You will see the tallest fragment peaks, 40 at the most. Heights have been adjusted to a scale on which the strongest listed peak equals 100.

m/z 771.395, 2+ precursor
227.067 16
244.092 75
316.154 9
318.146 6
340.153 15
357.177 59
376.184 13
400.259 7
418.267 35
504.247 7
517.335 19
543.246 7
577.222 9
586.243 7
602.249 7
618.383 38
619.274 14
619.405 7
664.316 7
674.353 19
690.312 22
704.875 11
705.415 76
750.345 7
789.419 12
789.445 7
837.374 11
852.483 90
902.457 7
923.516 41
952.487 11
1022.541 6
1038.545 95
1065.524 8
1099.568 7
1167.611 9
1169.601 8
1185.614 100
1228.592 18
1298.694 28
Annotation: 227.067 b2-17, 244.092 b2, 340.153 b3-17, 357.177 b3, 400.259 y4-18, 418.267 y4, 504.247 b4, 517.335 y5, 602.249 b5-17, 618.383 y6, 619.274 b5, 690.312 b6, 704.875 y13-18(2+), 705.415 y7, 837.374 b7, 852.483 y8, 923.516 y9, 1038.545 y10, 1167.611 y11-18, 1185.614 y11, 1298.694 y12
ID: DQIFDAFSTVGTIK
Estimated probability: 99%
Formula: C70H108N16O23; Theoretical neutral mass: 1540.7773 Da; Intensity explained: 82%; Bond coverage: 9 of 13; Order taken from the database: D1-Q2, G11-K14

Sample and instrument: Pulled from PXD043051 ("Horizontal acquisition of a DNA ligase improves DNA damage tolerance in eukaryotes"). Species sampled: Adineta vaga. Sample details: material: whole animal soluble protein extract. Proteins were digested with trypsin. The instrument in this experiment was timsTOF Pro.